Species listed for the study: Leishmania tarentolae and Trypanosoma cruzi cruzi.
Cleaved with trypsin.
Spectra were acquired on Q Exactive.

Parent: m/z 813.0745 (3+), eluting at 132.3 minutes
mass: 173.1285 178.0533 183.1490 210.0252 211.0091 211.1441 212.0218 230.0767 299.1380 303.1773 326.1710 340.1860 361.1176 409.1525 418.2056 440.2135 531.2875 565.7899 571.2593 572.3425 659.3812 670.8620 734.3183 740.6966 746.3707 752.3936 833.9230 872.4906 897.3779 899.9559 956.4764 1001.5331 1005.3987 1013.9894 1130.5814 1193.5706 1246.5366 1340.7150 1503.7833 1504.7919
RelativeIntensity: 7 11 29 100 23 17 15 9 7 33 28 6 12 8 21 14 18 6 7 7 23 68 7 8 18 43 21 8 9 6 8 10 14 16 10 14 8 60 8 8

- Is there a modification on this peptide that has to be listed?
  Yes. On the peptide: deamidation on N18.

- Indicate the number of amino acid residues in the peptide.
  Number of residues: 21.

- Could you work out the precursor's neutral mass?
  Take the m/z, subtract 1.00728, multiply what remains by 3, and you get 2436.202 Da.

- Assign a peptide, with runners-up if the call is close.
  LSPLDNMYYPLEENVKLN[+0.9840]AGR (confidence 98%)

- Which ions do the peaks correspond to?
  a2: 173.1285
internal PL-CO: 183.1490
internal PL: 211.1441
internal DN: 230.0767
y3: 303.1773
internal PLD: 326.1710
internal PLE: 340.1860
internal DNM: 361.1176
internal NMY: 409.1525
y4: 418.2056
internal PLDN: 440.2135
y5: 531.2875
y10++: 565.7899
y6: 659.3812
y12++: 670.8620
internal PLDNMY: 734.3183
y19+++: 746.3707
y13++: 752.3936
y14++: 833.9230
y8: 872.4906
y16++: 956.4764
y9: 1001.5331
y17++: 1013.9894
y10: 1130.5814
y12: 1340.7150
y13: 1503.7833
y13 M+1: 1504.7919